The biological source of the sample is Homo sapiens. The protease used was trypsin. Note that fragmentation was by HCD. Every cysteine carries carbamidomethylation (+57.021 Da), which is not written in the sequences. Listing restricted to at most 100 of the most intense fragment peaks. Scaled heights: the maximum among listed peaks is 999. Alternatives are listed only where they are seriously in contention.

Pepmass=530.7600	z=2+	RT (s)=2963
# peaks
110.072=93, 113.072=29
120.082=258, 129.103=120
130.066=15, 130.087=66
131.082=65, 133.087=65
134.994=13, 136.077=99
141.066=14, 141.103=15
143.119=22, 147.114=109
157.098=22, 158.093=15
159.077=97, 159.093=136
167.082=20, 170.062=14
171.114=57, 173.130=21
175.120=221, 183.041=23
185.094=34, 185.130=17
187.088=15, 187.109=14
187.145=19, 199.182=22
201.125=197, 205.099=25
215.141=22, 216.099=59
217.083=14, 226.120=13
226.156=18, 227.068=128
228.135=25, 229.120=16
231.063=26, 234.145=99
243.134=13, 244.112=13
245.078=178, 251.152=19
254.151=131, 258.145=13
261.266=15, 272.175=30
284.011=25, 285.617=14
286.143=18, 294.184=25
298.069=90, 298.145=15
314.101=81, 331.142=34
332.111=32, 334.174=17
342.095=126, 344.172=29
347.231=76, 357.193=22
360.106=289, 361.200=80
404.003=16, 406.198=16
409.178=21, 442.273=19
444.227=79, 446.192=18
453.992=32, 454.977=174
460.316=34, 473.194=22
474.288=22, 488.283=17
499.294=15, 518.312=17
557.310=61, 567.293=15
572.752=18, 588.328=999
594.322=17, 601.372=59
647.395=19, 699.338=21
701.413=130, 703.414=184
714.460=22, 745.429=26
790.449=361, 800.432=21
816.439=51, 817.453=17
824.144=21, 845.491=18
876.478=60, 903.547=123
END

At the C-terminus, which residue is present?
R (arginine).

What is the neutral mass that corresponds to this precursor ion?
The m/z less the proton mass (1.00728), all multiplied by 2, is 1059.505 Da.

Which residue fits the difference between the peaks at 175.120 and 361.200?
The gap is 186.080, which matches tryptophan (W), residue mass 186.079.

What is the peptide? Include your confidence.
[Acetyl]-SDDLGGLWR [99%]

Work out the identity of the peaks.
158.093 is y1-NH3, 159.093 is immonium W, 175.120 is y1, 217.083 is a2, 227.068 is b2-H2O, 228.135 is int LGG, 245.078 is b2, 286.143 is int DLG, 332.111 is a3, 342.095 is b3-H2O, 344.172 is y2-NH3, 357.193 is int GLW, 360.106 is b3, 361.200 is y2, 473.194 is b4, 474.288 is y3, 588.328 is y5, 701.413 is y6, 816.439 is y7

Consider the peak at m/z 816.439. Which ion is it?
Peak m/z 816.439 -> y7: the last 7 residues (DLGGLWR), charge 1+.

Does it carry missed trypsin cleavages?
Missed sites: 0.